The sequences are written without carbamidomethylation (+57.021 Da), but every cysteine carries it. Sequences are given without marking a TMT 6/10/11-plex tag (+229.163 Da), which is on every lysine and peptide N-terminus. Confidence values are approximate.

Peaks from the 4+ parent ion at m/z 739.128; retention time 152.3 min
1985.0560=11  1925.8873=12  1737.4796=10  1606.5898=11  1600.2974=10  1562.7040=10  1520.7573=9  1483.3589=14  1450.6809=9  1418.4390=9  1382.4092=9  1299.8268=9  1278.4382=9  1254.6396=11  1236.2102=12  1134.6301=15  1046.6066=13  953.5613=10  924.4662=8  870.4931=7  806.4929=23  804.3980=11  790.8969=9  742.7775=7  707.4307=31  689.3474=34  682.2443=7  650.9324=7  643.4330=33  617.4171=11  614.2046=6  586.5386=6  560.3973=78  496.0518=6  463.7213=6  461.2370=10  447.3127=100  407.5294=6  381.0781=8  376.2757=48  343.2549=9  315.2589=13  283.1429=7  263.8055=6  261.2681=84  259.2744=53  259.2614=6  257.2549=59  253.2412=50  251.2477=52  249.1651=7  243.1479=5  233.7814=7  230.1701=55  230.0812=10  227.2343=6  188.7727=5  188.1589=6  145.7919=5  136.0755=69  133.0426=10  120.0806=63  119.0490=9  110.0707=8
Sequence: ACLDKPSCESVACFYM[+15.9949]LAK [0.90]
Mods: oxidation on M16; Chemical formula: C120[13C]12H212N27[15N]3O37S4; Monoisotopic mass: 2952.4826 Da; Cleavages seen: 8 of 18; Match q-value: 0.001; Protein match: Uncharacterized protein (MGAL_10B004155, A0A8B6H9Y8); Position in protein: 142-160; Organism: Mytilus galloprovincialis; Stretches of unproven order: A1-C2, L3-D4, P6-F14
Peak annotations: 376.2757 -> y1 | 447.3127 -> y2 | 560.3973 -> y3 | 707.4307 -> y4 | 870.4931 -> y5 | 461.2370 -> b2 | 689.3474 -> b4 | 1046.6066 -> b5 | 643.4330 -> y4-CH4SO | 806.4929 -> y5-CH4SO | 953.5613 -> y6-CH4SO | 120.0806 -> immonium F | 133.0426 -> immonium C(cam) | 136.0755 -> immonium Y | 230.1701 -> cleaved tag

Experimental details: Source organism: Mytilus galloprovincialis. The sample: run type: fraction series; material: gills; mixed conditions: control, solvent control (acetone) and TDCPP 10 µg/L at 7 and 28 days; extract: high pH reversed-phase peptide fraction; fraction: fraction 7. Proteolytic enzyme: trypsin. For these measurements the instrument was LTQ Orbitrap Elite.